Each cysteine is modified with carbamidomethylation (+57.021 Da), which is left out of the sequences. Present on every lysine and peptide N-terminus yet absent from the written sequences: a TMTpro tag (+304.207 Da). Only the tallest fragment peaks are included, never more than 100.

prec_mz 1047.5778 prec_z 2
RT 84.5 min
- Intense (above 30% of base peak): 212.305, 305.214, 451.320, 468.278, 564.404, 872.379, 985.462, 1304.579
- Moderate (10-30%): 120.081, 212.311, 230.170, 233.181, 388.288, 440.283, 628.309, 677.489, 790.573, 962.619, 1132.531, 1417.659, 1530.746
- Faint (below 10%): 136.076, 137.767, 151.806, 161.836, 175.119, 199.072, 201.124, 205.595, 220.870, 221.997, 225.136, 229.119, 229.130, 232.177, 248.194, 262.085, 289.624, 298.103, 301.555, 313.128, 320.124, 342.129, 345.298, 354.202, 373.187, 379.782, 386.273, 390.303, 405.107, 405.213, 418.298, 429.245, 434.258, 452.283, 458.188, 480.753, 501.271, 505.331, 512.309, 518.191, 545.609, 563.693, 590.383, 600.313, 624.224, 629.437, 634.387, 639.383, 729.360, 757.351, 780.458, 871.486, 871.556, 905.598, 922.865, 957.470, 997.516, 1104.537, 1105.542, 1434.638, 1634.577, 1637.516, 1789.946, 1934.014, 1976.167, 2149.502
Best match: YCEDLFGDLLLK
Probability correct: 99%
PTMs: only the fixed ones; Chemical formula: C84[13C]14H154N16[15N]4O27S; Error: +2.2 ppm; Explained intensity: 63%; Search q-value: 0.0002
Labelled peaks:
| m/z | ion |
|---|---|
| 451.320 | y1 |
| 872.379 | b4 |
| 564.404 | y2 |
| 468.278 | b1 |
| 1304.579 | b8 |
| 985.462 | b5 |
| 305.214 | tag ion |
| 790.573 | y4 |
| 440.283 | a1 |
| 677.489 | y3 |
| 120.081 | imm. F |
| 962.619 | y6 |
| 1132.531 | b6 |
| 1417.659 | b9 |
| 628.309 | b2 |
| 1530.746 | b10 |
| 600.313 | a2 |
| 405.107 | int(CED) |
| 757.351 | b3 |
| 1105.542 | a6 M+1 |
| 957.470 | a5 |
| 136.076 | imm. Y |
| 905.598 | y5 |
| 320.124 | int(FGD) |
| 729.360 | a3 |
| 1104.537 | a6 |
| 518.191 | int(CEDL) |
| 201.124 | int(DL-CO) |
| 229.119 | int(DL) |

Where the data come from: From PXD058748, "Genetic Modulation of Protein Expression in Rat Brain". The sample originates from Rattus norvegicus. Conditions of this sample: material: whole brain. Digestion protease: trypsin. Acquired on Orbitrap Fusion with HCD.